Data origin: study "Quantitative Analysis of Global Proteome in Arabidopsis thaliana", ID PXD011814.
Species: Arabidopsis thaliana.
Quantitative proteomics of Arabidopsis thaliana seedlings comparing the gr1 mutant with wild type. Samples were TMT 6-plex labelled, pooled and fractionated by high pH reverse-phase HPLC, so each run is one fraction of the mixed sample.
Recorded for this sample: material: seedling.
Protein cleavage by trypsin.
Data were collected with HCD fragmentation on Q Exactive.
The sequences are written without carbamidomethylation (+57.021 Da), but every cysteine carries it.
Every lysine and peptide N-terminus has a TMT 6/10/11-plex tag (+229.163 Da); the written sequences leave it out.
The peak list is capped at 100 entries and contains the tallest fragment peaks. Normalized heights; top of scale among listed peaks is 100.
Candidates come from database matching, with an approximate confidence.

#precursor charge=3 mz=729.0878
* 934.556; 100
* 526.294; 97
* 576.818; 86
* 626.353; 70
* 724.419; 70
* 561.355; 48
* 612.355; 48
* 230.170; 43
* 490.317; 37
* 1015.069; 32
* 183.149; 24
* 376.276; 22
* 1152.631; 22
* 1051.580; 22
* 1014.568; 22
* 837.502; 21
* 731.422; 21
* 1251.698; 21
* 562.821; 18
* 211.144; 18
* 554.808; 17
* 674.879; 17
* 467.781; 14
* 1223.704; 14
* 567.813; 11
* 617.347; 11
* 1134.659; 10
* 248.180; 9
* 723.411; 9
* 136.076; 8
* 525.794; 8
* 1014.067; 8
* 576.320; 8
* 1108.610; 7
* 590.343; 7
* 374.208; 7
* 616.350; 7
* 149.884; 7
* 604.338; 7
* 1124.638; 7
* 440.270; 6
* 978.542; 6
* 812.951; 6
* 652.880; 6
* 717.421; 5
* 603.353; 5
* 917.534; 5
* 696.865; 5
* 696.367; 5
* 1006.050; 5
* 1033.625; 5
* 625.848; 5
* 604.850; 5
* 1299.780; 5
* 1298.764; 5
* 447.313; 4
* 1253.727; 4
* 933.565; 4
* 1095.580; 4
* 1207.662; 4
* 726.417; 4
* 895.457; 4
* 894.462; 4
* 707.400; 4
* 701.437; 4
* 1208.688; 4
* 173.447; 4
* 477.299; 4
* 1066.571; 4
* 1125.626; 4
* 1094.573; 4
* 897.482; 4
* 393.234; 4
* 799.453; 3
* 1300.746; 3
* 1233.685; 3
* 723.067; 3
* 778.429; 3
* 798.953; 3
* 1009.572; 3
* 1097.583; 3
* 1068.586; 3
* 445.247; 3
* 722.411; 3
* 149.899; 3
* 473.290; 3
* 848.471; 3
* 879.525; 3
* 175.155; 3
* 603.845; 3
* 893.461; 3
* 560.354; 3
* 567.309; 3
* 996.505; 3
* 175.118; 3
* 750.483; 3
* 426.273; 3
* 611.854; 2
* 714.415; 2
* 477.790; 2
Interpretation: YKEGDTVPLYANK
Chance of being right: 99%
PTMs: only the fixed ones
Molecular formula: C92[13C]12H164N19[15N]3O28
Precursor mass error: +0.8 ppm
Residues whose order the peaks leave open: K2-E3, G4-D5
Fragment ions:
| m/z | ion |
|---|---|
| 934.556 | y6 |
| 526.294 | b5 2+ |
| 576.818 | b6 2+ |
| 626.353 | b7 2+ |
| 724.419 | y4 |
| 561.355 | y3 |
| 230.170 | intact tag |
| 490.317 | y2 |
| 183.149 | int(PL-CO) |
| 376.276 | y1 |
| 1152.631 | b6 |
| 1051.580 | b5 |
| 837.502 | y5 |
| 731.422 | b9 2+ |
| 1251.698 | b7 |
| 211.144 | int(PL) |
| 674.879 | b8 2+ |
| 467.781 | y6 2+ |
| 1223.704 | a7 |
| 567.813 | b6-H2O 2+ |
| 617.347 | b7-H2O 2+ |
| 723.411 | parent-NH3 3+ |
| 136.076 | imm(Y) |
| 374.208 | int(PLY) |
| 616.350 | y9-H2O 2+ |
| 1124.638 | a6 |
| 440.270 | b3 2+ |
| 812.951 | b10 2+ |
| 917.534 | y6-NH3 |
| 1033.625 | y7 |
| 393.234 | b1 |
| 1233.685 | b7-H2O |
| 445.247 | int(PLYA) |
| 722.411 | b9-H2O 2+ |
| 473.290 | y2-NH3 |
| 848.471 | b11 2+ |
| 879.525 | b3 |